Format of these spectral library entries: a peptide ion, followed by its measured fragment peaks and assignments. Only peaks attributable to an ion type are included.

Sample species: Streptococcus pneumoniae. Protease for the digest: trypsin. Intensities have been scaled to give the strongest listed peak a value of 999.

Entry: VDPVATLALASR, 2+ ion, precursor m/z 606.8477
187.108 46 a2
268.166 112 PVA internal
312.156 86 b3
333.189 65 y3
357.213 52 ATLA internal
369.213 62 PVAT internal
446.271 64 y4
490.803 56 y10-H2O(2+)
499.804 169 y10(2+)
517.309 277 y5
630.395 206 y6
731.441 451 y7
802.478 999 y8
901.548 172 y9
998.598 357 y10
Estimated confidence: very likely

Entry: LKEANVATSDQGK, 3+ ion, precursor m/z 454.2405
129.102 449 y1-H2O
186.125 104 y2-H2O
204.134 225 y2
315.132 145 EAN internal
315.166 305 y3-NH3
328.189 115 b6(2+)
332.193 206 y3
447.221 204 y4
534.252 378 y5
539.283 162 b5-NH3
556.310 252 b5
635.300 999 y6
655.379 344 b6
688.327 304 y7-H2O
706.336 378 y7
Estimated confidence: near certain

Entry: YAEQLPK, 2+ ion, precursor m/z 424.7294
129.102 59 y1-H2O
130.086 52 y1-NH3
136.076 999 imm(Y)
201.087 60 AE internal
207.113 318 a2
226.155 82 y2-H2O
235.108 88 b2
244.166 499 y2
258.108 120 EQ internal
329.146 189 AEQ internal
357.250 57 y3
485.309 59 y4
596.339 77 y5-H2O
614.351 209 y5
685.387 275 y6
Estimated confidence: near certain

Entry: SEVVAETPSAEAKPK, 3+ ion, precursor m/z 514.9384
129.102 200 y1-H2O
189.087 445 a2
217.082 905 b2
244.166 164 y2
414.235 470 y8(2+)
464.759 323 y9(2+)
564.796 203 y11(2+)
584.307 224 PSAEAK internal
730.410 311 y7
827.462 999 y8
928.508 184 y9
1128.589 167 y11
Estimated confidence: near certain

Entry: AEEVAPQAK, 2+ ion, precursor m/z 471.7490
129.102 191 y1-H2O
173.092 648 a2
201.087 548 b2
201.123 101 y2-NH3
226.119 166 PQ internal
259.093 89 EE internal
297.156 219 APQ internal
329.183 176 y3-NH3
330.129 183 b3
443.262 999 y4
514.299 446 y5
613.368 381 y6
724.398 210 y7-H2O
742.409 457 y7
Estimated confidence: near certain

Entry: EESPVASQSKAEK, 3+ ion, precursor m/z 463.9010
129.102 84 y1-H2O
231.098 242 a2
241.083 255 b2-H2O
259.094 105 b2
328.115 122 b3-H2O
347.194 113 y3
348.862 548 y10(3+)
389.209 230 y7(2+)
415.233 61 QSKA internal
424.728 448 y8(2+)
474.262 359 y9(2+)
522.789 506 y10(2+)
562.321 161 y5
566.307 154 y11(2+)
673.354 81 y6-NH3
777.409 316 y7
848.448 999 y8
947.517 128 y9
Estimated confidence: near certain